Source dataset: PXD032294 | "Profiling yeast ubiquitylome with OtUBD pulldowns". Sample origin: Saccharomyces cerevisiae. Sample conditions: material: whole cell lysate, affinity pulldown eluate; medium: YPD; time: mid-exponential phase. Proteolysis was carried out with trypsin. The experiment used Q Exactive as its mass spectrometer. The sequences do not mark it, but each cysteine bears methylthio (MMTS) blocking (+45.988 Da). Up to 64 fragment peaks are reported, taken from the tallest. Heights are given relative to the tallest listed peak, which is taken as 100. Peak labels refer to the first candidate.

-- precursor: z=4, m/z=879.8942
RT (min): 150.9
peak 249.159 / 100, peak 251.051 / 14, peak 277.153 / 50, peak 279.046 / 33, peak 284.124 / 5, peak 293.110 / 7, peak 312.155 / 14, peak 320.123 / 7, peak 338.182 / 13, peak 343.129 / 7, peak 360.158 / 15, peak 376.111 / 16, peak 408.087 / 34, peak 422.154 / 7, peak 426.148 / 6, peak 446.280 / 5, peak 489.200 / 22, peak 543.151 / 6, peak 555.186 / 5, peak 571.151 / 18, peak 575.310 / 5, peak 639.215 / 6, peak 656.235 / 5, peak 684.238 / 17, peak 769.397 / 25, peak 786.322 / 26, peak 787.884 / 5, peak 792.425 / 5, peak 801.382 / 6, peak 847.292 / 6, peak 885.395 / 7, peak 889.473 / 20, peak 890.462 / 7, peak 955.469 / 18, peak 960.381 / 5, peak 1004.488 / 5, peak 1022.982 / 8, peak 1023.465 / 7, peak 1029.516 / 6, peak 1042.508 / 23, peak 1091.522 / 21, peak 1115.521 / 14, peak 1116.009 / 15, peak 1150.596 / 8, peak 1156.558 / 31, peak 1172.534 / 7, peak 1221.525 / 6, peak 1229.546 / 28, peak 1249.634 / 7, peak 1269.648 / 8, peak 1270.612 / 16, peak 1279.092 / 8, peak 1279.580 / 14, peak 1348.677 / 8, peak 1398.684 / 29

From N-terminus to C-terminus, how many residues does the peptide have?
It contains 29 residues.

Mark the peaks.
249.159 → a2
277.153 → b2
408.087 → CEE internal
422.154 → EEY internal
426.148 → b3
446.280 → y3
555.186 → b4
571.151 → CEEY internal
575.310 → y4
656.235 → a5
684.238 → b5
847.292 → b6
889.473 → y7
960.381 → b7
1004.488 → y8
1022.982 → y17(2+)
1091.522 → y9
1115.521 → y19(2+)
1172.534 → y20(2+)
1229.546 → y21(2+)
1279.092 → y22(2+)
1348.677 → y11

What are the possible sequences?
YLCEEYLVNNGQSDLEHDEKSDSLNEWIK
Confidence in the match: 99%
Competing matches: n/a

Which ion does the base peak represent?
m/z 249.159, ion a2, the first 2 residues (YL), charge 1+, minus CO.

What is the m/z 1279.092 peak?
Assignment for m/z 1279.092: y22(2+), i.e. the last 22 residues (VNNGQSDLEHDEKSDSLNEWIK), charge 2+.

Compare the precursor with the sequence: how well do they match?
Error in ppm: -0.6 (calculated m/z 879.8947).